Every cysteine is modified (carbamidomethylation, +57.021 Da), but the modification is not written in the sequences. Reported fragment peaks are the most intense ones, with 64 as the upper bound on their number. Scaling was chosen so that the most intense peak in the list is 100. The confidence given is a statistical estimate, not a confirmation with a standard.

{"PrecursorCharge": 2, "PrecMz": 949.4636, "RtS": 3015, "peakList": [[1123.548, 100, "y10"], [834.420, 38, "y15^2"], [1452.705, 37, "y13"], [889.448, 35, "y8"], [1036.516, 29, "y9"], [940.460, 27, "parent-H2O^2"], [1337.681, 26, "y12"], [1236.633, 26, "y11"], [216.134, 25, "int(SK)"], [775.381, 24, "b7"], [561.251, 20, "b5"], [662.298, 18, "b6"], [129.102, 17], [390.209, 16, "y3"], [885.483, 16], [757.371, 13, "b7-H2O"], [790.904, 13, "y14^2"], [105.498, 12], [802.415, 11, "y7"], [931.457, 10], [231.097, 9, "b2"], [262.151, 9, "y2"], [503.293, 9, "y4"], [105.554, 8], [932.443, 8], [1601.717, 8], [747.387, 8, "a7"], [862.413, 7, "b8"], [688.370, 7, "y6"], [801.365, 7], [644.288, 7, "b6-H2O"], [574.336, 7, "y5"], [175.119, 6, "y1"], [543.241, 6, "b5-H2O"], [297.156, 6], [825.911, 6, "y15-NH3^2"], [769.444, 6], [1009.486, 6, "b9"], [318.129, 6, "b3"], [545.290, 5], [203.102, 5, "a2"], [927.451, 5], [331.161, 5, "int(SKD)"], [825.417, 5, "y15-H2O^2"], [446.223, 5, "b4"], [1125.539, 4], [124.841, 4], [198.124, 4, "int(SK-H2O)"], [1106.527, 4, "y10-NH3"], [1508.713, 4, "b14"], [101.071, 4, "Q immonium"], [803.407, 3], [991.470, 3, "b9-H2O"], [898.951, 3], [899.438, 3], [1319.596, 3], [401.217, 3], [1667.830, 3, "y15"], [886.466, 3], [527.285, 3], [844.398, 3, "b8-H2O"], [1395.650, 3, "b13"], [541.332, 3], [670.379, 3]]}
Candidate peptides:
1) TESKDTISFSNNAIQSR [very high]
Modifications: none | Formula: C78H128N24O31 | Bonds covered: 15 of 16 | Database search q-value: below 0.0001 | Taxon: Bacteroides intestinalis | Neutral mass: 1896.913 Da

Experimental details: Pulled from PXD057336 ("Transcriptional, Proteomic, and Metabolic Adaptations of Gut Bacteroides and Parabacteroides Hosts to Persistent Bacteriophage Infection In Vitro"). Enzyme used for proteolysis: trypsin. Fragmentation by HCD; spectra measured on Orbitrap Exploris 480.